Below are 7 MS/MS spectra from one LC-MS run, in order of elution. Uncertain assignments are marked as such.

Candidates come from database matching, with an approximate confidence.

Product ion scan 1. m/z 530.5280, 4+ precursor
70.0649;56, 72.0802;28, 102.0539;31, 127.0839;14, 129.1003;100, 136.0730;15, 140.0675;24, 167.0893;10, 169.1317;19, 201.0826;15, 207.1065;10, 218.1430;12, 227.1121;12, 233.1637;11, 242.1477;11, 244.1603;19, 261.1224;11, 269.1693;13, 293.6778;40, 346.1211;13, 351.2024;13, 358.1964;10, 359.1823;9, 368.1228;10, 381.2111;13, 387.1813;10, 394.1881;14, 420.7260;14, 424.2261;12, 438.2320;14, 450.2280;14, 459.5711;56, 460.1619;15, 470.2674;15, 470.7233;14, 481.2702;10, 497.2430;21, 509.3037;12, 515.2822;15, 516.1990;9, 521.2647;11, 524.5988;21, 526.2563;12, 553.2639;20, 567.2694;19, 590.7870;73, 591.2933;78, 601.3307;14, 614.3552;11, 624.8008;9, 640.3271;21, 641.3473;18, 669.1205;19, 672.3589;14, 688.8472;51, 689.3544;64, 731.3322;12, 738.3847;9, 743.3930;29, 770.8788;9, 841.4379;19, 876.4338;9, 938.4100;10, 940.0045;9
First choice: VKVSEAQ(deam)PVAAYHHVEEPK
ID confidence: 65%
Also possible: anything else - 35%
Assignments: 70.0649 [immonium P], 72.0802 [immonium V], 102.0539 [immonium E], 136.0730 [immonium Y], 420.7260 [b8++], 459.5711 [y12+++], 470.2674 [b9++], 526.2563 [y14+++], 590.7870 [y10++], 591.2933 [y10++ isotope], 601.3307 [y5], 614.3552 [b6], 640.3271 [y11++], 688.8472 [y12++], 689.3544 [y12++ isotope], 738.3847 [y6], 743.3930 [b7]

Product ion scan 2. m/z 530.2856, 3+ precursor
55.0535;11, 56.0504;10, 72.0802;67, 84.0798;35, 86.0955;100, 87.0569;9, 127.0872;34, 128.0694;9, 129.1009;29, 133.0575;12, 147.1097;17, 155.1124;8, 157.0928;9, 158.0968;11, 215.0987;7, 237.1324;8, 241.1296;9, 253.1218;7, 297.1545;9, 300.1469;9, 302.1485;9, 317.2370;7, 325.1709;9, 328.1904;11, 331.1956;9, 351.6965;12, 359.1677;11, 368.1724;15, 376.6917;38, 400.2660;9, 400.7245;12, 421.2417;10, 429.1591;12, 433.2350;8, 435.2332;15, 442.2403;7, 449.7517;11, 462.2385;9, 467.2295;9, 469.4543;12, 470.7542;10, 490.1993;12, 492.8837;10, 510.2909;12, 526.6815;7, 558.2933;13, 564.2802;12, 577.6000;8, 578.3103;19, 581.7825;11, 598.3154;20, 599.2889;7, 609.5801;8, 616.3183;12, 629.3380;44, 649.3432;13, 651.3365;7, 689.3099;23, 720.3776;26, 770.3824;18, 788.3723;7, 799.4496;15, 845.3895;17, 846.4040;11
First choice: HVFGASK(carb)VAATASTAK
ID confidence: 40%
Also possible: anything else - 60%
Assignments: 72.0802 [immonium V], 84.0798 [immonium K-NH3], 129.1009 [y1-H2O], 147.1097 [y1], 237.1324 [b2], 300.1469 [b6++], 325.1709 [y7++], 351.6965 [y8-H2O++], 376.6917 [b7-H2O++], 435.2332 [b8++], 462.2385 [b9-NH3++], 470.7542 [b9++], 578.3103 [y6], 599.2889 [b6], 649.3432 [y7], 720.3776 [y8], 770.3824 [b7]

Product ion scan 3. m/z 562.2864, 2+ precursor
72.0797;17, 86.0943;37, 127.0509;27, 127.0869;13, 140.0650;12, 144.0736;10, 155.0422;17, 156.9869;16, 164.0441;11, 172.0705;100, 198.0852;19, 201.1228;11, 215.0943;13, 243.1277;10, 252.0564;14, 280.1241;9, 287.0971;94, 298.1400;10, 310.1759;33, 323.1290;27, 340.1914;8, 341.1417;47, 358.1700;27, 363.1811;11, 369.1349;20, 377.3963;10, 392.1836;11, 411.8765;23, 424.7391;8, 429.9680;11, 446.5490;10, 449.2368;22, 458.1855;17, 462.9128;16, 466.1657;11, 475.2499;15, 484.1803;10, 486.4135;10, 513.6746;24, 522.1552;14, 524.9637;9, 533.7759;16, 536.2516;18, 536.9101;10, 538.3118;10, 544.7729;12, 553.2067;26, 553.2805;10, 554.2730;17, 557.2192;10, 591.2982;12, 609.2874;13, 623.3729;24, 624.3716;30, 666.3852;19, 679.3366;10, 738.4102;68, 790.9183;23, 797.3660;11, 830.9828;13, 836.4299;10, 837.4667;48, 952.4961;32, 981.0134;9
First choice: GNDVDLSLYK
ID confidence: 75%
Also possible: anything else - 25%
Assignments: 72.0797 [immonium V], 86.0943 [immonium L/I], 155.0422 [b2-NH3], 172.0705 [b2], 201.1228 [int(LS)], 287.0971 [b3], 310.1759 [y2], 369.1349 [b4-NH3], 533.7759 [y9++], 553.2805 [precursor-H2O++], 623.3729 [y5], 738.4102 [y6], 797.3660 [b8-NH3], 837.4667 [y7], 952.4961 [y8]

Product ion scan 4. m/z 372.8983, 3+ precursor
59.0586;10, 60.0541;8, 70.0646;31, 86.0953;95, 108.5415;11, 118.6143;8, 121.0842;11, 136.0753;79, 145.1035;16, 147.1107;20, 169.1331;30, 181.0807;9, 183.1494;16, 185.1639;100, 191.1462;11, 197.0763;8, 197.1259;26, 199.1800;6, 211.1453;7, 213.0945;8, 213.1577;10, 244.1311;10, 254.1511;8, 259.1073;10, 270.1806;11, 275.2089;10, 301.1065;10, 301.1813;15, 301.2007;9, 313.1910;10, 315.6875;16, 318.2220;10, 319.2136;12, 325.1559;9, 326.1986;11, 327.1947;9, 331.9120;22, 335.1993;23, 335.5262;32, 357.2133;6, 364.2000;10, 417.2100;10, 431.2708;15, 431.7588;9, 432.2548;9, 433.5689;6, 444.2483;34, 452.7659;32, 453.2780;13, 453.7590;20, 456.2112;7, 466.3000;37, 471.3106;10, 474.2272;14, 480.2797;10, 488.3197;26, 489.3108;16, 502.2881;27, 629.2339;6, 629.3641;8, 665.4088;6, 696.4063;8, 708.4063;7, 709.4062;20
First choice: LVPVGYGIK(carb)K
ID confidence: 70%
Also possible: LVPVGYGIKK(carb) - 20%
Assignments for the first candidate: 70.0646 [immonium P], 86.0953 [immonium L/I], 136.0753 [immonium Y], 147.1107 [y1], 185.1639 [a2], 213.1577 [b2], 254.1511 [int(PVG)], 301.1813 [y2-NH3], 326.1986 [y5++], 335.1993 [y9+++], 417.2100 [int(PVGY)], 444.2483 [y8-NH3++], 452.7659 [y8++], 466.3000 [b5], 488.3197 [y4], 629.3641 [b6], 708.4063 [y6]

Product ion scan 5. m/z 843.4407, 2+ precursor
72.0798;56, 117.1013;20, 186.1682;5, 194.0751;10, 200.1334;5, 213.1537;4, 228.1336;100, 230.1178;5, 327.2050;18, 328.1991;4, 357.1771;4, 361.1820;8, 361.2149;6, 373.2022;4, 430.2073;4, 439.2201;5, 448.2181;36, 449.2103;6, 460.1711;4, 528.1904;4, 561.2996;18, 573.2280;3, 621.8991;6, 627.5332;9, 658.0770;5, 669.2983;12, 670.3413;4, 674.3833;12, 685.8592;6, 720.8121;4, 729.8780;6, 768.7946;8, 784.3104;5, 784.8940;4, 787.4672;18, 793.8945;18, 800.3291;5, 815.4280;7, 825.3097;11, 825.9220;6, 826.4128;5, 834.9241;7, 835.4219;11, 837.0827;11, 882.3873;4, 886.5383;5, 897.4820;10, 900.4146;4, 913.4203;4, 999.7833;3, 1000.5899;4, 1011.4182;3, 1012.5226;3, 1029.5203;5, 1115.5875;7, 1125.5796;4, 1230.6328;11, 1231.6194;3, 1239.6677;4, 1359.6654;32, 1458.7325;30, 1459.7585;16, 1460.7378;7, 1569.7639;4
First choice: unassigned

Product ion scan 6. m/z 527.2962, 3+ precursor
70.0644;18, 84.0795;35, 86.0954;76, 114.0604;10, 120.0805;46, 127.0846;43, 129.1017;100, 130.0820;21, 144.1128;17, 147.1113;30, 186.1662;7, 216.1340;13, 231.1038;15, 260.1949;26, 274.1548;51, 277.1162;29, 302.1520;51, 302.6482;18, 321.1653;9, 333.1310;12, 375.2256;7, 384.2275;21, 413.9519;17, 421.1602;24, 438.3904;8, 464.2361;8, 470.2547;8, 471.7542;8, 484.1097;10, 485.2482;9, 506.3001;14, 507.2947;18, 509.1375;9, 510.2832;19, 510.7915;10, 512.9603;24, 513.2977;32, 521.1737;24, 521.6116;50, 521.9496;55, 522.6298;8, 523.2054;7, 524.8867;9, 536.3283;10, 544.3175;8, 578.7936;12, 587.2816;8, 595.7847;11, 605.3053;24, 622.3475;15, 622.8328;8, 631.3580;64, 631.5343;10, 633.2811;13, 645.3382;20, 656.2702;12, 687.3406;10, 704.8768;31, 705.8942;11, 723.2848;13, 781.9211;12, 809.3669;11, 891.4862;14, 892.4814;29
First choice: K(carb)FELKPEEYILK
ID confidence: 90%
Also possible: none close
Assignments: 70.0644 [immonium P], 84.0795 [immonium K-NH3], 86.0954 [immonium L/I], 120.0805 [immonium F], 129.1017 [y1-H2O], 144.1128 [a1], 147.1113 [y1], 260.1949 [y2], 302.1520 [b2-NH3], 470.2547 [y11+++], 510.2832 [y8++], 521.6116 [precursor-NH3+++], 521.9496 [precursor-NH3+++ isotope], 595.7847 [b9-NH3++], 622.3475 [y10-H2O++], 622.8328 [y10-NH3++], 631.3580 [y10++], 704.8768 [y11++], 891.4862 [y7]

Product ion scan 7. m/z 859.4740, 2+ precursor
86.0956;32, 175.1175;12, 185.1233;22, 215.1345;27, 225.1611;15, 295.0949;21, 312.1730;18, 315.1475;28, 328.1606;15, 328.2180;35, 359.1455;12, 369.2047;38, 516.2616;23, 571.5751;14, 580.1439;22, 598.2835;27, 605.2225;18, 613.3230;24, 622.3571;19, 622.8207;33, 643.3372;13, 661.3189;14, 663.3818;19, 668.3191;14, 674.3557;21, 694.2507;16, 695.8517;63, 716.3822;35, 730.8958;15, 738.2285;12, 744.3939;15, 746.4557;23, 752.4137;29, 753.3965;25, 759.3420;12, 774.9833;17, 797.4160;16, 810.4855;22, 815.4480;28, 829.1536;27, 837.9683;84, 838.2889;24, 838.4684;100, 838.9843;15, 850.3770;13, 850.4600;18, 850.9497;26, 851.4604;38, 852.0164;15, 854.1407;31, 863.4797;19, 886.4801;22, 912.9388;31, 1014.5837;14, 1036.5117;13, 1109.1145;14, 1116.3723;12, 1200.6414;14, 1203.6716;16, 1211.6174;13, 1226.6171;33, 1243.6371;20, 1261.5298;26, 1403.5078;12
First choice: TLLFGEK(carb)AVTVFGHR
ID confidence: 60%
Also possible: (carb)-TLLFGEKAVTVFGHR - 5%; anything else - 35%
Assignments for the first candidate: 86.0956 [immonium L/I], 175.1175 [y1], 215.1345 [b2], 312.1730 [y2], 328.2180 [b3], 369.2047 [y3], 516.2616 [y4], 613.3230 [y11-H2O++], 643.3372 [b6-H2O], 695.8517 [y12++], 716.3822 [y6], 752.4137 [y13++], 815.4480 [y7], 850.4600 [precursor-H2O++], 850.9497 [precursor-NH3++], 886.4801 [y8], 1226.6171 [y11-NH3], 1243.6371 [y11]

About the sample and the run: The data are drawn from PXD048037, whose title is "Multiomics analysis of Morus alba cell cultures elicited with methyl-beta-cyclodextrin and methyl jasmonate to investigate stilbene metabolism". Source species: Morus alba. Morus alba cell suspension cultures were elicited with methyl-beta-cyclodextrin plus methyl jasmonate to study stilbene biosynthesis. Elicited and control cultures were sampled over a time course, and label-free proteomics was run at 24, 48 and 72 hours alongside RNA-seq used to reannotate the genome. The sample: material: suspension culture cells; extract: total protein, phenol extraction, tryptic digest. Proteolysis: trypsin. The measurements used 6550 iFunnel Q-TOF LC/MS as the mass spectrometer and CID for fragmentation.